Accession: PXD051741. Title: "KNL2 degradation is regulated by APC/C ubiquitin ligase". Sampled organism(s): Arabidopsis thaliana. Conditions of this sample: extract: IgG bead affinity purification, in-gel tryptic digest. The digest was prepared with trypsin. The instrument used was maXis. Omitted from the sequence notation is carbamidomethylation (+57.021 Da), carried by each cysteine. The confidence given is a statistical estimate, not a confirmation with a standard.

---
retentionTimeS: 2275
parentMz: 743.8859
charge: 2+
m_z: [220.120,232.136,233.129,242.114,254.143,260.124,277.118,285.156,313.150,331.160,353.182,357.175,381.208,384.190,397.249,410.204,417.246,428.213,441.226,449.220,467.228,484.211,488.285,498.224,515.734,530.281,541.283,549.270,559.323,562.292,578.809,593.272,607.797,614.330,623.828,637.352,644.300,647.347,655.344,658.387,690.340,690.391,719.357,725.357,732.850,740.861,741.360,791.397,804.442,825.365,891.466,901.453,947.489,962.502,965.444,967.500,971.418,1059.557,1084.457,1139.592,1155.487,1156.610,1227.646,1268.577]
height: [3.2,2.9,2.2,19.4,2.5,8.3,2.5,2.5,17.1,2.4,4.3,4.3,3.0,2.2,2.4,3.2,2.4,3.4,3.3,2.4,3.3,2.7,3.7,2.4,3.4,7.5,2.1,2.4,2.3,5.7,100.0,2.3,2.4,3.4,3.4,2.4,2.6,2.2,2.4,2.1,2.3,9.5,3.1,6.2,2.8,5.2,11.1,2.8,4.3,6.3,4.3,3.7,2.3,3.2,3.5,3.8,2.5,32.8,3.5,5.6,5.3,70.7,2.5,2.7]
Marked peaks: y_6 at 690.391, y_7 +N at 804.442, y_8 +S at 891.466, y_9 +A at 962.502, y_10 +P at 1059.557, y_10++ at 530.281, y_11 +P at 1156.610, y_11++ at 578.809, y_12 +A at 1227.646, y_12++ at 614.330, b_3 +SAT at 260.124, b_4 +A at 331.160, b_5 +P at 428.213, y_11-NH3 at 1139.592, b_3-H2O at 242.114, b_4-H2O at 313.150, b_5-H2O at 410.204, internal PPAS at 353.182
Candidates, best first:
#1 SATAPPASNPFTGIR [99%]
Modified residues: none | Molecular formula: C65H103N19O21 | Calculated monoisotopic mass: 1485.7576 Da | Matched intensity: 67% | Backbone bonds with an ion: 7 of 14 | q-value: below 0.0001 | Order not shown by the fragments: S1-T3, P10-R15